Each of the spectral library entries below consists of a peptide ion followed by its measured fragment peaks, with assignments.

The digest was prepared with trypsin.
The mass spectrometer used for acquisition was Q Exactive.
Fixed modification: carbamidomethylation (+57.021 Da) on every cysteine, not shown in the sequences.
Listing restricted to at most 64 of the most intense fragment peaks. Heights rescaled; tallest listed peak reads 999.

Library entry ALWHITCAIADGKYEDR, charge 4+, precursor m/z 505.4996
155.081 192
157.133 331 a2
159.092 408 Imm-W
166.086 169
170.060 78
175.119 391 y1
178.053 421
183.077 71
183.149 62
199.180 102
201.123 94
210.025 413
215.140 56
223.155 191
224.118 71
227.066 57
245.077 71
251.150 189
260.196 96
288.169 81
290.146 105 y2
307.122 56
317.217 89
321.128 56
324.145 356
326.055 85
339.141 104
357.250 202
360.128 69
360.236 63
377.155 480
395.166 351
418.995 65
419.188 93 y3
426.161 103
428.252 109
437.228 148 LWH internal
445.275 60
462.246 297
468.209 71 y8-H2O 2+
470.330 59
477.219 97 y8 2+
490.239 317
492.249 62
508.256 299
539.255 61
556.354 220
582.252 689 y4
599.292 83
603.326 125
631.357 174
645.767 71
651.713 63
732.409 106
756.372 94
767.368 999 y6
769.347 103
789.155 84
882.404 298
887.396 92
895.469 95
953.434 516 y8
992.308 86
1042.731 87
Confidence: very strong, 99%

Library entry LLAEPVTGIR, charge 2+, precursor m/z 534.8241
157.133 34 LA-CO internal
169.133 68 PV-CO internal
173.091 43 AE-CO internal
175.119 114 y1
183.112 14 VT-H2O internal
185.129 22 LA internal
197.092 12
197.128 21 PV internal
199.180 332 a2
201.087 15 AE internal
201.124 42 VT internal
210.025 20
212.103 11
217.135 12
225.097 15
226.117 15
227.175 232 b2
229.118 14
233.128 21
240.134 19
242.113 12
243.133 11
244.165 17
245.130 10
268.128 12
271.178 14 y2-NH3
274.186 11
281.051 15
298.176 42 PVT internal
298.211 45 b3
299.062 126
314.172 12 LAE internal
315.176 20
321.700 16 y6 2+
322.187 11
328.195 12 y3-NH3
344.975 10
345.225 24 y3
355.198 21 PVTG internal
359.028 17
385.775 12
402.243 12
429.245 54 y4-NH3
440.288 18
446.269 93 y4
448.218 14
491.247 17
530.339 21
545.340 20 y5
625.371 63 y6-NH3
642.393 999 y6
646.363 22
677.409 18
753.437 22
771.433 163 y7
774.455 60
809.428 122
842.471 844 y8
861.493 21
876.398 23
955.543 51
Confidence: very strong, 99%

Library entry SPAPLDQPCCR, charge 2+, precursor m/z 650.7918
155.079 25
157.097 336 a2
158.914 25
159.076 32
162.897 33
169.096 43 PA internal
175.071 24
175.119 259 y1
179.748 27
183.149 267 PL-CO internal
185.092 507 b2
187.144 261
211.144 68 PL internal
215.139 181
227.104 33
238.119 74 b3-H2O
242.150 33
254.691 33
256.129 223 b3
258.092 30 PC internal
261.825 30
313.029 39
326.170 167 PLD internal
355.069 41
359.027 240
428.179 49
431.236 152
454.227 85 PLDQ internal
575.207 172 y4-NH3
592.231 733 y4
623.397 80
701.398 54
702.276 86
703.262 375 y5-NH3
720.290 999 y5
730.342 565
797.447 404
835.318 830 y6
837.307 100
844.393 328
948.402 350 y7
955.436 82
972.452 79
1045.464 833 y8
1046.447 358
1047.466 76
1086.539 82
1116.495 300 y9
1301.640 392
Confidence: very strong, 99%

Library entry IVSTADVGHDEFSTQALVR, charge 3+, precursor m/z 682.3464
161.092 35 ST-CO internal
167.092 47 GH-CO internal
171.076 91 ST-H2O internal
173.092 32 TA internal
175.119 144 y1
178.060 23
185.165 640 a2
187.107 56 VS internal
189.086 77 ST internal
195.089 88 GH internal
213.159 157 b2
215.138 38
242.113 42
253.093 81 HD internal
260.039 16
270.145 23
274.187 56 y2
288.118 70 TAD internal
292.102 19
310.114 59 GHD internal
339.129 17
357.141 66
364.124 21 HDE-H2O internal
375.151 152 STAD internal
382.135 18 HDE internal
387.270 40 y3
409.183 49 DVGH internal
438.196 17
439.156 44 GHDE internal
458.305 113 y4
474.221 41
586.364 99 y5
640.303 46
651.697 17
652.326 23
663.319 17
668.299 25
687.411 131 y6
743.441 27
774.445 356 y7
783.332 24
787.383 18 y14 2+
873.403 16
873.922 17
908.440 50
912.369 64
921.512 410 y8
966.965 21
1032.549 58 y9-H2O
1042.556 18
1050.558 529 y9
1086.516 18
1130.543 22
1148.580 19
1149.567 19
1165.582 999 y10
1302.642 547 y11
1324.626 99
1359.665 869 y12
1458.741 173 y13
1644.779 63 y15
1832.874 297 y17
1869.598 21
2055.943 26
Confidence: very strong, 99%

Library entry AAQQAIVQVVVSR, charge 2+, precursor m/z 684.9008
160.042 18
175.119 55 y1
178.053 999
180.047 30
180.101 67
200.102 42 AQ internal
210.025 98
211.144 17
228.134 50 VQ internal
239.114 41
240.097 58
244.165 45
245.124 23 y2-NH3
257.123 48 QQ internal
262.056 22
262.150 32 y2
271.140 61 b3
282.181 20
311.134 81
313.186 26 QAI internal
327.202 54 VQV internal
328.161 24 AQQ internal
341.219 16 IVQ internal
361.219 52 y3
382.171 30 b4-NH3
399.199 32 b4
399.272 19
410.241 30
424.221 38
425.217 15
426.270 20 VQVV internal
428.248 34
440.288 17 IVQV internal
460.288 77 y4
466.301 11
470.235 54 b5
523.286 11
559.357 81 y5
591.312 10
670.389 29 y6-NH3
687.414 179 y6
745.389 13
786.482 461 y7
791.439 24
892.458 13
899.565 455 y8
970.601 417 y9
1080.665 11
1081.633 55 y10-NH3
1098.658 194 y10
1100.673 38
1108.564 12
1192.656 11
1209.681 15
Confidence: very strong, 99%